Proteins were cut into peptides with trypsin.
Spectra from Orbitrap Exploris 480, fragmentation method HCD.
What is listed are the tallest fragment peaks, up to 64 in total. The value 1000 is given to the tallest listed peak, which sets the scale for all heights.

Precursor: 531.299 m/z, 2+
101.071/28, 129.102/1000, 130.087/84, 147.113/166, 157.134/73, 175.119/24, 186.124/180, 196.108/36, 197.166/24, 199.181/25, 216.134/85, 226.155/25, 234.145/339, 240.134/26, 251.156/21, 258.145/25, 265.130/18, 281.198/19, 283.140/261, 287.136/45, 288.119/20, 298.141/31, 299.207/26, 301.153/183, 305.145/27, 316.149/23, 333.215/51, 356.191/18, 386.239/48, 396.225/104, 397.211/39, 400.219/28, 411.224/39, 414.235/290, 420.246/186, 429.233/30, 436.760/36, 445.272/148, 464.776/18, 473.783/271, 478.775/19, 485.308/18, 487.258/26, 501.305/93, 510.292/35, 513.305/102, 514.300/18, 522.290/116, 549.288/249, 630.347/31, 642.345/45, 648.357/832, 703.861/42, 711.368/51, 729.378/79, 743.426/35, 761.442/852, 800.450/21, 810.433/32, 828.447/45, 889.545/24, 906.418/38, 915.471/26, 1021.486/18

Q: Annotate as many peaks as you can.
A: y(1)-H2O+ at 129.102 | y(7)+ at 761.442 | y(6)+ at 648.357 | y(2)+ at 234.145 | b(4)+ at 414.235 | y(9)++ at 473.783 | b(3)-H2O+ at 283.140 | y(5)+ at 549.288 | y(4)+ at 420.246 | b(3)+ at 301.153 | internal GK at 186.124 | y(1)+ at 147.113 | y(8)++ at 445.272 | precursor-H2O++ at 522.290 | b(4)-H2O+ at 396.225 | b(5)+ at 513.305 | y(2)-H2O+ at 216.134 | y(1)-NH3+ at 130.087 | b(7)+ at 729.378 | b(7)-H2O+ at 711.368 | y(3)+ at 333.215 | a(4)+ at 386.239 | b(6)+ at 642.345 | b(8)+ at 828.447 | b(4)-NH3+ at 397.211 | y(8)-NH3++ at 436.760 | y(7)-H2O+ at 743.426 | b(8)-H2O+ at 810.433 | internal VES-H2O at 298.141 | y(6)-H2O+ at 630.347 | internal IVES at 429.233 | internal GKI at 299.207 | b(9)+ at 915.471 | internal VES at 316.149 | a(8)+ at 800.450 | b(7)-H2O++ at 356.191 | y(9)-H2O++ at 464.776 | a(5)+ at 485.308

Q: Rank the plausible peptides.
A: DGKIVESVSK (99%)

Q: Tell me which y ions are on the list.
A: y1, y2, y3, y4, y5, y6, y7, y8 and y9.